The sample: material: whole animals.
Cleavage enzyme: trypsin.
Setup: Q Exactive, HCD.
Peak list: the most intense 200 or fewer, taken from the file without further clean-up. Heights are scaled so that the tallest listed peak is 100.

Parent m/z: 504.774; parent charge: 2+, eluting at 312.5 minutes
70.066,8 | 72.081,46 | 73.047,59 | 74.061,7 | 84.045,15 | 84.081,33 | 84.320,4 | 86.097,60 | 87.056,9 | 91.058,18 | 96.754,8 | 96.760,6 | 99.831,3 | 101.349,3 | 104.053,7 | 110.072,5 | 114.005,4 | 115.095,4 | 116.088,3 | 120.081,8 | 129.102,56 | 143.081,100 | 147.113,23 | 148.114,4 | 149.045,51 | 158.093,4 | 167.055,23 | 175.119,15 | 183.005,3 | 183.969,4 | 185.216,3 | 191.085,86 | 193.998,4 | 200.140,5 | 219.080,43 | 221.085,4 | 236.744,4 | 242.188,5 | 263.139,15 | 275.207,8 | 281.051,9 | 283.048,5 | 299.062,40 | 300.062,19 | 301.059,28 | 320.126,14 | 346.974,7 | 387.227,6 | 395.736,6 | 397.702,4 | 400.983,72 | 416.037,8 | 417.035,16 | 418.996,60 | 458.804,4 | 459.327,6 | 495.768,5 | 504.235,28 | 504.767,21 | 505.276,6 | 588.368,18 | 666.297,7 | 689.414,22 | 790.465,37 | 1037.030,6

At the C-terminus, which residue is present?
Lysine, written K.

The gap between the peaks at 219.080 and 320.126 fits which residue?
It works out to 101.046, which fits threonine (T) (residue mass 101.048).

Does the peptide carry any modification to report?
No reportable modification.

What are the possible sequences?
1) SMTTEALKK, 0.99

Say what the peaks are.
74.061 is T immonium, 84.045 is E-H2O immonium, 84.081 is K-NH3 immonium, 86.097 is L/I immonium, 104.053 is M immonium, 129.102 is y1-H2O+, 147.113 is y1+, 148.114 is y1+ M+1, 191.085 is a2+, 219.080 is b2+, 275.207 is y2+, 320.126 is b3+, 395.736 is y7++, 459.327 is y4+, 495.768 is prec-H2O++, 588.368 is y5+, 689.414 is y6+, 790.465 is y7+

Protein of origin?
Citrate synthase (TRIADDRAFT_54073, B3RR13, Trichoplax adhaerens), residues 468 to 476.

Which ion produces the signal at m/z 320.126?
The peak at m/z 320.126 comes from b3+, that is, the first 3 residues (SMT), charge 1+.

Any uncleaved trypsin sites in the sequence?
Missed cleavage count: 1; located after K8.